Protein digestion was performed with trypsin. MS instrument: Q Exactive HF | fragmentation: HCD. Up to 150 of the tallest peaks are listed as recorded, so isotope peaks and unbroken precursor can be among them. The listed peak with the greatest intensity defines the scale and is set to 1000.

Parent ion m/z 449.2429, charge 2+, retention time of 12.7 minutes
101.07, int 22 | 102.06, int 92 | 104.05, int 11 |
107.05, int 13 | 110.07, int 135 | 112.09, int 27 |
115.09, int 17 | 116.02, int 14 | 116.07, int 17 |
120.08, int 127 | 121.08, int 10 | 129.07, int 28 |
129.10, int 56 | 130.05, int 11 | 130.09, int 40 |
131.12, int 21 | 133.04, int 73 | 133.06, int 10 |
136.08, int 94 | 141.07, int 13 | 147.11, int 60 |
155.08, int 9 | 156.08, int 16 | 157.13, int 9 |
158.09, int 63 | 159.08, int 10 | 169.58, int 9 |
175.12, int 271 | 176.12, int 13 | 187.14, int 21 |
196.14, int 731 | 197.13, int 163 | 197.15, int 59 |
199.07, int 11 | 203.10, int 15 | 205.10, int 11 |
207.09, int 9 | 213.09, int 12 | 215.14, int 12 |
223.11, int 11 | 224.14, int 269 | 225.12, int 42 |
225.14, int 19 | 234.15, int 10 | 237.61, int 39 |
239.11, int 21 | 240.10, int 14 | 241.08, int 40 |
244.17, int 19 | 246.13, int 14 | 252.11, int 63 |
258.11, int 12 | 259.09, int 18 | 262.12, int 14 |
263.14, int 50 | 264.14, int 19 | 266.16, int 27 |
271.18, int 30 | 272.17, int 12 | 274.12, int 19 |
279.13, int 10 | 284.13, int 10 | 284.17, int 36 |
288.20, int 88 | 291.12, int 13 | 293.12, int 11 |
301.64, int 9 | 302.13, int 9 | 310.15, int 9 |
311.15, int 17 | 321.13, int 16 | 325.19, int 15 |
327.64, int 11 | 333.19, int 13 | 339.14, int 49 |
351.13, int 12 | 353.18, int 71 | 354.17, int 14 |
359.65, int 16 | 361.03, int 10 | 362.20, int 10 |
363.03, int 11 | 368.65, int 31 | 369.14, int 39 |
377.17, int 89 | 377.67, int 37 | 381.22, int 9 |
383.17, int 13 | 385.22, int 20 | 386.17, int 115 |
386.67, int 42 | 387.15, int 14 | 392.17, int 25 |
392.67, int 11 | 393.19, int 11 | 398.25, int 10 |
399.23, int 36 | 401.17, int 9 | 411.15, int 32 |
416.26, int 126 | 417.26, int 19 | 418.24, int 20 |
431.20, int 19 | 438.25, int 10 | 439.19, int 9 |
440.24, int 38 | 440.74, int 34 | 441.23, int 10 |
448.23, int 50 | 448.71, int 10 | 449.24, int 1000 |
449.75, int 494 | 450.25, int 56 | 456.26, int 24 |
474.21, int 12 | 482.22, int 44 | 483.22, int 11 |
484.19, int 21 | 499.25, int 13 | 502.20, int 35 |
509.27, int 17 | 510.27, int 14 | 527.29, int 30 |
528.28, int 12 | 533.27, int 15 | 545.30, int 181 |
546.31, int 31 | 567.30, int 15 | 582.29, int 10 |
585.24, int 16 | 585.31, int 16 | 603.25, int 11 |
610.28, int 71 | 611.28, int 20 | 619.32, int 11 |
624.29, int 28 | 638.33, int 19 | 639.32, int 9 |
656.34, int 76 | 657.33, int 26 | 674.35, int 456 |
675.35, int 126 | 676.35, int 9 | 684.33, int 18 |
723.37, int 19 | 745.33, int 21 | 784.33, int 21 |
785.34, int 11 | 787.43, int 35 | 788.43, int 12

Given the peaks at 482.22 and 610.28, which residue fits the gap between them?
The peaks are 128.06 apart, matching glutamine (Q) with residue mass 128.06.

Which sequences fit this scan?
[Gln->pyro-Glu]-QLQEQLR
Chance of being right: 95%

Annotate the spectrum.
101.07 -> immonium Q, 102.06 -> immonium E, 112.09 -> immonium R-17, 158.09 -> y1-17, 175.12 -> y1, 176.12 -> y1 13C, 197.13 -> a2, 225.12 -> b2, 271.18 -> y2-17, 288.20 -> y2, 325.19 -> a3, 353.18 -> b3, 398.25 -> y3-18, 399.23 -> y3-17, 416.26 -> y3, 417.26 -> y3 13C, 440.24 -> prec-18^2, 440.74 -> prec-18^2 13C, 441.23 -> prec-18^2 13C2, 449.24 -> prec^2, 449.75 -> prec^2 13C, 450.25 -> prec^2 13C2, 482.22 -> b4, 483.22 -> b4 13C, 499.25 -> internal-LQEQ, 527.29 -> y4-18, 528.28 -> y4-17, 545.30 -> y4, 546.31 -> y4 13C, 582.29 -> a5, 610.28 -> b5, 611.28 -> b5 13C, 656.34 -> y5-17, 723.37 -> b6